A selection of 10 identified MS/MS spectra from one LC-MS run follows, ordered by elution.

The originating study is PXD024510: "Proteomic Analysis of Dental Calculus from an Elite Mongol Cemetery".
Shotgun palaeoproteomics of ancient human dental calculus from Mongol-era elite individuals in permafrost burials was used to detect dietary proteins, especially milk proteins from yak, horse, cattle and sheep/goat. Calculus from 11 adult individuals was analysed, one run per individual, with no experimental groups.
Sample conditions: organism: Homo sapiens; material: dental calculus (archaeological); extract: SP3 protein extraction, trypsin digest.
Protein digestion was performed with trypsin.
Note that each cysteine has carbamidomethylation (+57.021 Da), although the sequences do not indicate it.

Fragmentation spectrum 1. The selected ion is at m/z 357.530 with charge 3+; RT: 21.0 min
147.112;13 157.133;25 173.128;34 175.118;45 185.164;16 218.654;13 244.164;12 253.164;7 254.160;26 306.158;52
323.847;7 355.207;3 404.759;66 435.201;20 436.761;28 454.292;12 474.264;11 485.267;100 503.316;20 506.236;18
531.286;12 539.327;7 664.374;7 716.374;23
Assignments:
175.118: y1
306.158: y2
435.201: y3
506.236: y4
716.374: y6
485.267: y8++
323.847: y8+++
355.207: b3
254.160: internal PR
664.374: internal PRPLAE
Potential peptides:
1) TPRPLAEMR (99%)
Share of listed intensity explained: 52%; Precursor neutral mass: 1069.568 Da

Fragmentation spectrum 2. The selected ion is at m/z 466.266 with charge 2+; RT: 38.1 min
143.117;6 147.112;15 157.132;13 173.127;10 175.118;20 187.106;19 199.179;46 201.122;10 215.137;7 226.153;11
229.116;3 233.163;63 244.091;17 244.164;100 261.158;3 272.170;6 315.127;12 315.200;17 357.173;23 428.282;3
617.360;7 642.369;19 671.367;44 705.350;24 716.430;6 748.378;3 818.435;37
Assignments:
147.112: y1
244.164: y2
315.200: y3
428.282: y4
671.367: y6
818.435: y7
261.158: b2
226.153: y2-H2O
233.163: a2
244.091: internal NE
357.173: internal NEL
Potential peptides:
1) LFNELAPK (99%)
Share of listed intensity explained: 61%; Precursor neutral mass: 930.517 Da

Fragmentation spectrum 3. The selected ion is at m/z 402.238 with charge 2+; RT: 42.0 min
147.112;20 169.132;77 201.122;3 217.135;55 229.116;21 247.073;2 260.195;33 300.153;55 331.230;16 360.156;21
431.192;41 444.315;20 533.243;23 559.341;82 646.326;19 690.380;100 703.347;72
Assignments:
147.112: y1
260.195: y2
331.230: y3
444.315: y4
559.341: y5
690.380: y6
360.156: b3
217.135: a2
201.122: internal DL-CO
229.116: internal DL
247.073: internal MD
300.153: internal DLA
431.192: internal MDLA
Potential peptides:
1) IMDLAIK (98%)
Share of listed intensity explained: 71%; Precursor neutral mass: 802.461 Da

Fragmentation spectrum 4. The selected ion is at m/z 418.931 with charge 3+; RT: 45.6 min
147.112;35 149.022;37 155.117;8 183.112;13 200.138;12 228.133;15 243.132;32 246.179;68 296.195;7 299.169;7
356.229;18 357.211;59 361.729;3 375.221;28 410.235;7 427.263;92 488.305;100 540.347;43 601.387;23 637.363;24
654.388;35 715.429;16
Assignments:
147.112: y1
246.179: y2
375.221: y3
488.305: y4
601.387: y5
715.429: y6
356.229: b3
427.263: b4
540.347: b5
654.388: b6
357.211: y3-H2O
410.235: b4-NH3
637.363: b6-NH3
200.138: internal QV-CO
228.133: internal QV
243.132: internal LE
299.169: internal QVA
Potential peptides:
1) KQVALNILEVK (99%)
Share of listed intensity explained: 90%; Precursor neutral mass: 1253.771 Da

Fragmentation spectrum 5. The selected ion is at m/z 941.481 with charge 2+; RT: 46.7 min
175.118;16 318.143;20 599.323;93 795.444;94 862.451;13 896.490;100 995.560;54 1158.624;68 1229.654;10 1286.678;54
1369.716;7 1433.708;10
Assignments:
175.118: y1
599.323: y5
795.444: y7
896.490: y8
995.560: y9
1158.624: y10
1229.654: y11
1286.678: y12
1433.708: y13
1369.716: y13-CH4SO
318.143: b3-H2O
Potential peptides:
1) FSTLM(ox)GAYVTPVPAQQR (99%)
Share of listed intensity explained: 98%; Precursor neutral mass: 1880.947 Da

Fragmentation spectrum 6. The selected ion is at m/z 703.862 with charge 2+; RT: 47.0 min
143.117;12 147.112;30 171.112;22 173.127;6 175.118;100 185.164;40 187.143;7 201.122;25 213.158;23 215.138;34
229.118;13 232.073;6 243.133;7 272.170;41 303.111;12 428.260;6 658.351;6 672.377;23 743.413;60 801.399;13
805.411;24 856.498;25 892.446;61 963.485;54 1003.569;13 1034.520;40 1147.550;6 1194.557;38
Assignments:
175.118: y1
272.170: y2
428.260: y4
658.351: y6
805.411: y7
892.446: y8
963.485: y9
1034.520: y10
1194.557: y11
213.158: b2
185.164: a2
232.073: internal CA
303.111: internal CAA
Potential peptides:
1) VLCAASFTEGVPR (99%)
Share of listed intensity explained: 61%; Precursor neutral mass: 1405.709 Da

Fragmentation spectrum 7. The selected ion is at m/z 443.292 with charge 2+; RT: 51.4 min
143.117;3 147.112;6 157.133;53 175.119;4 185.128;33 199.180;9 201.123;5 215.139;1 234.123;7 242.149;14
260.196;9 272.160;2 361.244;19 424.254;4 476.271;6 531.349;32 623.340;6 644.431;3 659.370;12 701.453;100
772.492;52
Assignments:
147.112: y1
260.196: y2
361.244: y3
531.349: y5
644.431: y6
701.453: y7
772.492: y8
185.128: b2
242.149: b3
157.133: a2
215.139: internal LT
272.160: internal GLT
Potential peptides:
1) LAGLGLTLK (99%)
Share of listed intensity explained: 85%; Precursor neutral mass: 884.569 Da

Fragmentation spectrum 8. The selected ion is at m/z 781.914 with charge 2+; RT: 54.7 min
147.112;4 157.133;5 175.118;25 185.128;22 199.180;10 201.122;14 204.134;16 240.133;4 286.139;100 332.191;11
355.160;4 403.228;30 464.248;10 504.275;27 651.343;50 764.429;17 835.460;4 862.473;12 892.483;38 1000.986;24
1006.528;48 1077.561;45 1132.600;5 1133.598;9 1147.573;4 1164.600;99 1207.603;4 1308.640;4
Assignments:
147.112: y1
204.134: y2
332.191: y3
403.228: y4
504.275: y5
651.343: y6
764.429: y7
835.460: y8
892.483: y9
1006.528: y10
1077.561: y11
1164.600: y12
286.139: b3
1147.573: y12-NH3
157.133: internal AI-CO
185.128: internal AI
201.122: internal LS
Potential peptides:
1) GDLLSANGAIFTAQGK (99%)
Share of listed intensity explained: 83%; Precursor neutral mass: 1561.813 Da

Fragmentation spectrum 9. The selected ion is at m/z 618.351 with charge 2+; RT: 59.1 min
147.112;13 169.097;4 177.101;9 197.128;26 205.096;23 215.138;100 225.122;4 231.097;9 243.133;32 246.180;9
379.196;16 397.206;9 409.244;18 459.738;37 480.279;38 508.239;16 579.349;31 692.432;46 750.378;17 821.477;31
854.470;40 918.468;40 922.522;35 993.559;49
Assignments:
147.112: y1
246.180: y2
409.244: y3
480.279: y4
579.349: y5
692.432: y6
821.477: y7
922.522: y8
993.559: y9
243.133: b2
225.122: b2-H2O
397.206: b4-H2O
215.138: a2
231.097: internal TE
Potential peptides:
1) ELATELVAYVK (99%)
Share of listed intensity explained: 65%; Precursor neutral mass: 1234.687 Da

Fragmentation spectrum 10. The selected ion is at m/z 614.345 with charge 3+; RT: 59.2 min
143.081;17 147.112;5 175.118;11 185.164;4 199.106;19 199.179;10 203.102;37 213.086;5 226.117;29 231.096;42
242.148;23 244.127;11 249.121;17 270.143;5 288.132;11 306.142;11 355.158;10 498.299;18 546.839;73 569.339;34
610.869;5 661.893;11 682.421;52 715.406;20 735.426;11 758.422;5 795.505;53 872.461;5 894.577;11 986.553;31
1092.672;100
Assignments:
147.112: y1
498.299: y4
569.339: y5
682.421: y6
795.505: y7
894.577: y8
1092.672: y10
546.839: y10++
610.869: y12++
143.081: b2
244.127: b3
226.117: b3-H2O
355.158: b4-H2O
199.106: internal PT
203.102: internal TE-CO
213.086: internal TE-H2O
231.096: internal TE
249.121: internal FT
270.143: internal APT
288.132: internal FTG-H2O
306.142: internal FTG
Potential peptides:
1) AATEFTGAPTVILAHTIK (99%)
Share of listed intensity explained: 81%; Precursor neutral mass: 1840.013 Da